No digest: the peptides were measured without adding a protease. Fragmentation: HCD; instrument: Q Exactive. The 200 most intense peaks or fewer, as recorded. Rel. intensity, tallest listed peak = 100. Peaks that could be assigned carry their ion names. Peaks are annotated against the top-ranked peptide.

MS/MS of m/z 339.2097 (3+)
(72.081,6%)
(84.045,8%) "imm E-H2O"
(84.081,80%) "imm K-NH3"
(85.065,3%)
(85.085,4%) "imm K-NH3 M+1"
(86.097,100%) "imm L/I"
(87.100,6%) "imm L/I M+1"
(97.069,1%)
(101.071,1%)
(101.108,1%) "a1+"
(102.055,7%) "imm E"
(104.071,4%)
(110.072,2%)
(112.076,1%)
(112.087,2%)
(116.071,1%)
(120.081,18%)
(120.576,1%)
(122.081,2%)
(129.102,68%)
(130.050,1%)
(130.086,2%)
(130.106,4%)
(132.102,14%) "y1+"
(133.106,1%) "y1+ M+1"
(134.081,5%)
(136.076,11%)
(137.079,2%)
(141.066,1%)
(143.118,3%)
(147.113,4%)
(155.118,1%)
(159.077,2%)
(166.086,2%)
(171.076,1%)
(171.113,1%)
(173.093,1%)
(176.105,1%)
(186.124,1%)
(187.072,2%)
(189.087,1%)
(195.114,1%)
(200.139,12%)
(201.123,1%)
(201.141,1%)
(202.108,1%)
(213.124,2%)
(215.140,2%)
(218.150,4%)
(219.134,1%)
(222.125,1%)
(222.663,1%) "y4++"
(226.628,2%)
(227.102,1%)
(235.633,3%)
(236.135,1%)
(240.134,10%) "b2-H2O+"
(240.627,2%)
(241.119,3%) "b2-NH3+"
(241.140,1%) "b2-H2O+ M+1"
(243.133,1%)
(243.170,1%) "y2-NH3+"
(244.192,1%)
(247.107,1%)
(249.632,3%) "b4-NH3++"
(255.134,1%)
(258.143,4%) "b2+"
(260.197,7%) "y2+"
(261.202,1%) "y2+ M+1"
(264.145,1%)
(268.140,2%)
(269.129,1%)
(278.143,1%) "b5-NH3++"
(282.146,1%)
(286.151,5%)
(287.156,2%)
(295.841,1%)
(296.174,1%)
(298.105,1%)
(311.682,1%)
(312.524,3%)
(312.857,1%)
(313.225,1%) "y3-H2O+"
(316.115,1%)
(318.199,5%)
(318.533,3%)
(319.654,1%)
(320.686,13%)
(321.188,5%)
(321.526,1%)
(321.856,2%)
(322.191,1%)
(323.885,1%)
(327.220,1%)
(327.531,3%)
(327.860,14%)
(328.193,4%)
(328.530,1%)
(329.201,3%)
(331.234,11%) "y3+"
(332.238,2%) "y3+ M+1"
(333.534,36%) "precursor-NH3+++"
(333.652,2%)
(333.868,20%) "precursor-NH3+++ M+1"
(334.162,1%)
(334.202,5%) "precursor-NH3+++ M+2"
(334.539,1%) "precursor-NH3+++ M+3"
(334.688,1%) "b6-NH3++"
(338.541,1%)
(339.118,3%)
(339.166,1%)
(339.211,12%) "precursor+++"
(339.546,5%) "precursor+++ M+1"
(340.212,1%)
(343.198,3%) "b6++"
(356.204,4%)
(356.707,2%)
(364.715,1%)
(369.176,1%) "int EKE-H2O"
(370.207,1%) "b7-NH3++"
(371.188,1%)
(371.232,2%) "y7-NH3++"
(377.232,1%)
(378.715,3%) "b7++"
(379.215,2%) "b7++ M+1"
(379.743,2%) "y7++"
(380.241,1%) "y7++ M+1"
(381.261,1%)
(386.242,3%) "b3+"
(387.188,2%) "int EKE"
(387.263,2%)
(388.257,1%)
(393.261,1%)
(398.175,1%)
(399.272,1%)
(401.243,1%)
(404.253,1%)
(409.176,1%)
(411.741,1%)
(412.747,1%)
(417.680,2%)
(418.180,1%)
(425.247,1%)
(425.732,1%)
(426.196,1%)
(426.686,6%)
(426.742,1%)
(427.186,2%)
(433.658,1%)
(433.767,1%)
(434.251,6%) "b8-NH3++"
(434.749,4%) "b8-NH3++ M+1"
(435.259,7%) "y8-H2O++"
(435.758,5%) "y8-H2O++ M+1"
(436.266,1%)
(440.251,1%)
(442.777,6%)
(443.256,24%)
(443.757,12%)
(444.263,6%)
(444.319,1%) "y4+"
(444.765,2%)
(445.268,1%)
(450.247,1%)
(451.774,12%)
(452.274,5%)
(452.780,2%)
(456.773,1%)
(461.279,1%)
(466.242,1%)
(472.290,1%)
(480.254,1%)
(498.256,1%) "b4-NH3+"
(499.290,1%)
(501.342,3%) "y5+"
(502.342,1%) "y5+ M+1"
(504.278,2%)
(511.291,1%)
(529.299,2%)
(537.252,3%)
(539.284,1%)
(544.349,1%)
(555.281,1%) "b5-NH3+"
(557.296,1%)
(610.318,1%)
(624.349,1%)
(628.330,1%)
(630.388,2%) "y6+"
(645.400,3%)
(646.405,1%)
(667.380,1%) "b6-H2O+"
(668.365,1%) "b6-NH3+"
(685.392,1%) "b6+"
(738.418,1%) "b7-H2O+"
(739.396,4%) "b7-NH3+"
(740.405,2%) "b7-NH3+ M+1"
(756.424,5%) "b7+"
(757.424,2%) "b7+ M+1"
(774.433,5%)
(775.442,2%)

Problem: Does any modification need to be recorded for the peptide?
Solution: None to report.

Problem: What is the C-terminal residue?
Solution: Leucine or isoleucine, L/I.

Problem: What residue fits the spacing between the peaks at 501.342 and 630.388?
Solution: The gap equals 129.046 and corresponds to glutamate (E), which has a residue mass of 129.043.

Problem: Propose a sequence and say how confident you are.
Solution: KEKEGIAKI (prob. 0.99)